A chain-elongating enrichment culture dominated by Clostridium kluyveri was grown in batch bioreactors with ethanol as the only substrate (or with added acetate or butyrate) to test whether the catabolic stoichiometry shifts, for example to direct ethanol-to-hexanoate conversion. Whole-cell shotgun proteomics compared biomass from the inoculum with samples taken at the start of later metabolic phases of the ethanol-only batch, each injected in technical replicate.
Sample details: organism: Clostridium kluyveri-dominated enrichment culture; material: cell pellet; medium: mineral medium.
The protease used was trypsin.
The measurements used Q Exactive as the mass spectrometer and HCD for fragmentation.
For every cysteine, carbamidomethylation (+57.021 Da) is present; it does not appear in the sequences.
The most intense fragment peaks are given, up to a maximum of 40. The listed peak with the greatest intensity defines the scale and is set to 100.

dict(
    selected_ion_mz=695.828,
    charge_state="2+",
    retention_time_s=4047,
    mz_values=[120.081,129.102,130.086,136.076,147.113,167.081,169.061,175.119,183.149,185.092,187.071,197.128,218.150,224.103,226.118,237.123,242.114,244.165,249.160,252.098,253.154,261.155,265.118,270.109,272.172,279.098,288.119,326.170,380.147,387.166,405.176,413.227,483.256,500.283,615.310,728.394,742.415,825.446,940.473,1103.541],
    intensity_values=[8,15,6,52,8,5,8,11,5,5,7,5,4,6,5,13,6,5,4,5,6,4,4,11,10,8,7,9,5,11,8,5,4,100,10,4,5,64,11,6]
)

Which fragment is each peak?
136.08: imm. Y
169.06: b2-H2O
175.12: y1
187.07: b2
197.13: int(PV)
237.12: int(TY-CO)
265.12: int(TY)
270.11: b3-H2O
279.10: int(YD)
288.12: b3
326.17: int(DPL)
380.15: int(TYD)
413.23: y7^2+
483.26: y4-NH3
500.28: y4
615.31: y5
728.39: y6
825.45: y7
940.47: y8
1103.54: y9

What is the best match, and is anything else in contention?
EGTYDPLDPVER
Estimated confidence: 99%
Other contenders: none in contention